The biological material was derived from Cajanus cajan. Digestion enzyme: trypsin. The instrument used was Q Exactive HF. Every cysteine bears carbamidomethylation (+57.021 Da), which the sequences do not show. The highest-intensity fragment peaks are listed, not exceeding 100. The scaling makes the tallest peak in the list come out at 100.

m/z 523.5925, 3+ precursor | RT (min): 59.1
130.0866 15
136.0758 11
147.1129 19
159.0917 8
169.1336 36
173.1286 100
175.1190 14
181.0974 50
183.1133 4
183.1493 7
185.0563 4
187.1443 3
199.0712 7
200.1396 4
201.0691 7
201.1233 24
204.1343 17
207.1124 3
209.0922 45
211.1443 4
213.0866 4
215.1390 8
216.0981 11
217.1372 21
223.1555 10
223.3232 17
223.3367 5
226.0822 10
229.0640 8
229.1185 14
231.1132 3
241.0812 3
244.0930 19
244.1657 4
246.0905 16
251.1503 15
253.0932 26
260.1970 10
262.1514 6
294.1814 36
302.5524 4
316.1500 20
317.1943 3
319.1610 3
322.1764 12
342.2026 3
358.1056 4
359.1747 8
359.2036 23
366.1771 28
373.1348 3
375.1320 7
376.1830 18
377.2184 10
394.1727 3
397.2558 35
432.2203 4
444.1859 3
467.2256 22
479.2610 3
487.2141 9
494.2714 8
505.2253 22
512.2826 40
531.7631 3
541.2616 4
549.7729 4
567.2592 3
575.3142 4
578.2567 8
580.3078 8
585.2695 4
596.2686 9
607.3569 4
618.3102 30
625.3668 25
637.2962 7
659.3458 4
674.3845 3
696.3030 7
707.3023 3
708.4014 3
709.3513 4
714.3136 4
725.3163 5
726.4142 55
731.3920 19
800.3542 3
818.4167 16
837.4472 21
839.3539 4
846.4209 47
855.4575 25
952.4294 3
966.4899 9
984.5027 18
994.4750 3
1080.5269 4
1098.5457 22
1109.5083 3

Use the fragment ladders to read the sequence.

The precursor m/z of 523.5925 at charge 3+ translates to a neutral mass of 1567.756 Da.

Starting from water plus a proton (19.018), the y series reads from the C-terminus:
y1 147.1129: +128.0951 = K
y2 260.1970: +113.0841 = L/I
y3 397.2558: +137.0588 = H
y4 512.2826: +115.0268 = D
y5 625.3668: +113.0842 = L/I
y6 726.4142: +101.0474 = T
y7 855.4575: +129.0433 = E
y8 984.5027: +129.0452 = E
y9 1098.5457: +114.0430 = N
MH+ minus the last y ion: 470.22 = a stretch of undetermined residues

b-ion series, N-terminus onward, starting at 1.007 (a proton):
b? 585.2695: +584.2622 = a stretch of undetermined residues
b? 714.3136: +129.0441 = E

The steps fix <gap 470.22>NEETLDHLK, where a mass stands for residues that they leave open. I and L are not distinguished.

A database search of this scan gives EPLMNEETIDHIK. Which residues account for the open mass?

470.22 = EPLM (calculated 470.220)
The peptide's calculated mass is 1567.755 Da.

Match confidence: confident
Fragment ions:
* 130.0866 = y1-NH3
* 147.1129 = y1
* 209.0922 = b2-H2O
* 260.1970 = y2
* 322.1764 = b3-H2O
* 359.1747 = int(LMN)
* 366.1771 = int(IDH)
* 373.1348 = int(NEE)
* 375.1320 = int(MNE)
* 397.2558 = y3
* 467.2256 = int(TIDH)
* 479.2610 = int(IDHI)
* 494.2714 = y4-H2O
* 512.2826 = y4
* 541.2616 = y9-NH3++
* 549.7729 = y9++
* 567.2592 = b5-H2O
* 585.2695 = b5
* 607.3569 = y5-H2O
* 625.3668 = y5
* 696.3030 = b6-H2O
* 708.4014 = y6-H2O
* 714.3136 = b6
* 726.4142 = y6
* 837.4472 = y7-H2O
* 855.4575 = y7
* 966.4899 = y8-H2O
* 984.5027 = y8
* 1080.5269 = y9-H2O
* 1098.5457 = y9
Looks chimeric with: SIDILEGDGK (2+, m/z 523.77): b2 201.1233, y2 204.1343, b3 316.1500, y3 319.1610, y4 376.1830, y5 505.2253, y6 618.3102, y7 731.3920, y8 846.4209